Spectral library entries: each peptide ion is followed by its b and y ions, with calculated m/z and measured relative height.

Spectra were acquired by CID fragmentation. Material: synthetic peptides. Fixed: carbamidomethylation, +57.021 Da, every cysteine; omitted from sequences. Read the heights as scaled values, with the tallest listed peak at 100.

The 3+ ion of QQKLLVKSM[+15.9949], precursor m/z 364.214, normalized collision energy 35
240.628 21 y4^2
297.170 36 y5^2
306.197 14 b5^2
353.712 7 y6^2
381.180 21 y3
480.249 100 y4
481.789 29 y8^2
593.333 14 y5

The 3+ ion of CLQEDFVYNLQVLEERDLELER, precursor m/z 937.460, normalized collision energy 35
274.122 3 b2
330.190 1 y5^2
387.703 1 y6^2
402.181 11 b3
417.246 3 y3
465.754 1 y7^2
530.275 6 y8^2
531.223 7 b4
546.288 2 y4
594.796 4 y9^2
646.250 11 b5
651.338 7 y10^2
659.372 6 y5
700.873 7 y11^2
764.902 8 y12^2
774.399 6 y6
793.319 11 b6
821.444 12 y13^2
878.465 32 y14^2
892.387 21 b7
930.500 2 y7
959.997 99 y15^2
1009.531 53 y16^2
1018.991 4 b16^2
1055.450 5 b8
1059.543 5 y8
1076.504 2 b17^2
1083.066 56 y17^2
1133.046 3 b18^2
1140.579 69 y18^2
1169.493 4 b9
1188.585 3 y9
1197.568 5 b19^2
1205.100 91 y19^2
1254.110 2 b20^2
1269.130 100 y20^2
1282.577 3 b10
1301.670 2 y10
1318.631 6 b21^2
1325.672 2 y21^2
1528.797 1 y12

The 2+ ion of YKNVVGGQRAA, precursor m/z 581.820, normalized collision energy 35
280.151 2 y6^2
292.166 28 b2
317.193 3 y3
406.208 15 b3
445.252 4 y4
500.288 18 y10^2
502.273 32 y5
505.277 31 b4
537.296 27 b10^2
559.295 100 y6
604.345 29 b5
658.363 91 y7
661.367 3 b6
718.388 2 b7
757.432 29 y8
846.447 3 b8
871.474 93 y9

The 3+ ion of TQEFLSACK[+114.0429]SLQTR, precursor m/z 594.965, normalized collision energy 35
230.114 16 b2
276.167 5 y2
359.156 7 b3
404.225 11 y3
423.743 9 y6^2
503.759 12 y7^2
506.225 4 b4
517.309 9 y4
539.277 12 y8^2
582.793 35 y9^2
604.341 14 y5
619.309 5 b5
633.793 4 b10^2
639.335 21 y10^2
690.335 4 b11^2
706.341 3 b6
712.869 49 y11^2
754.364 1 b12^2
777.378 100 b7
804.888 2 b13^2
841.420 2 y13^2
846.479 5 y6
937.408 1 b8
1006.510 4 y7
1077.547 2 y8
1164.579 1 y9